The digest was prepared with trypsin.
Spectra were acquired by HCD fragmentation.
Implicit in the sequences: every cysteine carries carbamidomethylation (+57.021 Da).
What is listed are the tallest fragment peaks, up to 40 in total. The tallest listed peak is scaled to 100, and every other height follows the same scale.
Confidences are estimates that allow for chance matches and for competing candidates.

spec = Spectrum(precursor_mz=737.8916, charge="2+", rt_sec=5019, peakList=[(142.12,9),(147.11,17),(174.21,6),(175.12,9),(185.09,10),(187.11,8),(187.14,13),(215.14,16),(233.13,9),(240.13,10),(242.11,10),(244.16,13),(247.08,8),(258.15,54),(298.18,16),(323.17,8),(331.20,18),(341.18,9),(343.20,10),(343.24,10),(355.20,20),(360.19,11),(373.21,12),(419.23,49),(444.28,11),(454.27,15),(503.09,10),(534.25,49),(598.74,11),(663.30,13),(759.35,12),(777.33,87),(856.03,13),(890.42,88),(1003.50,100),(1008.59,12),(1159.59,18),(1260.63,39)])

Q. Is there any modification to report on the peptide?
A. Negative.

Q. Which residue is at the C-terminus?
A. The residue is lysine (K).

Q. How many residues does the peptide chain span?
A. The peptide has 14 residues.

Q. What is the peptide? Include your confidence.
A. ITTGVLLNEDGSQK
Confidence: high
Other candidates: n/a

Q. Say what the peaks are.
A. [(147.11, "y(1)+"), (419.23, "y(4)+"), (534.25, "y(5)+"), (663.30, "y(6)+"), (777.33, "y(7)+"), (890.42, "y(8)+"), (1003.50, "y(9)+"), (1159.59, "y(11)+"), (1260.63, "y(12)+"), (215.14, "b(2)+"), (373.21, "b(4)+"), (258.15, "y(2)-NH3+"), (298.18, "b(3)-H2O+"), (355.20, "b(4)-H2O+"), (454.27, "b(5)-H2O+"), (187.14, "a(2)+")]

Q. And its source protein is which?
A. DNA-directed RNA polymerase subunit beta (rpoB, Q6MJ09, Bdellovibrio bacteriovorus), residues 1005 to 1018.

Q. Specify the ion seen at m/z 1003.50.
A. m/z 1003.50 corresponds to y(9)+, i.e. the last 9 residues (LLNEDGSQK), charge 1+.